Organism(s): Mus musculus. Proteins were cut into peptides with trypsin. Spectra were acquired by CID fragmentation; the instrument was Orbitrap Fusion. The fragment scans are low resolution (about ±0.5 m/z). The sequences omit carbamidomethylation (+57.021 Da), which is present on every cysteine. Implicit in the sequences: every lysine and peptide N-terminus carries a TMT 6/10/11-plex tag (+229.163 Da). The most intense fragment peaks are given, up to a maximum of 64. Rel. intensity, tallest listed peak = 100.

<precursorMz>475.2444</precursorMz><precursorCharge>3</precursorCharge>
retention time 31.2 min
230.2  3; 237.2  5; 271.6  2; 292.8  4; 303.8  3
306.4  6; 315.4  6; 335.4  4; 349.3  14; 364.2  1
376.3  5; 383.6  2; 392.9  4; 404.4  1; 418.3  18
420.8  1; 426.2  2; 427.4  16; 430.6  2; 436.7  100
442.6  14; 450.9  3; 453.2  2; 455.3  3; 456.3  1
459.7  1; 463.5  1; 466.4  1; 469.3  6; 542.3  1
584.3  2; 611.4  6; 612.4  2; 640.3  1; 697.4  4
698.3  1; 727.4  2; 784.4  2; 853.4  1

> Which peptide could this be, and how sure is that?
HGCLSS(ph)PK [0.99]

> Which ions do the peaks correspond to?
- y1, 376.3
- y2++, 237.2
- b3, 584.3
- b3++, 292.8
- b4, 697.4
- b4++, 349.3
- b5++, 392.9
- y2-H2O, 455.3
- y3-H3PO4++, 271.6
- y4-H3PO4++, 315.4
- b6-H3PO4, 853.4
- b6-H3PO4++, 427.4
- precursor-H3PO4+++, 442.6
- precursor-H2O+++, 469.3
- y2-H2O iso1, 456.3
- b4 iso1, 698.3

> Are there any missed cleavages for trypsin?
Missed cleavages: none.

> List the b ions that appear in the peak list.
b3, b4 and b5.

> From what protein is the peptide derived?
Pleckstrin homology domain containing, family A member 5 (Plekha5, E9Q6H8), residues 527 to 534.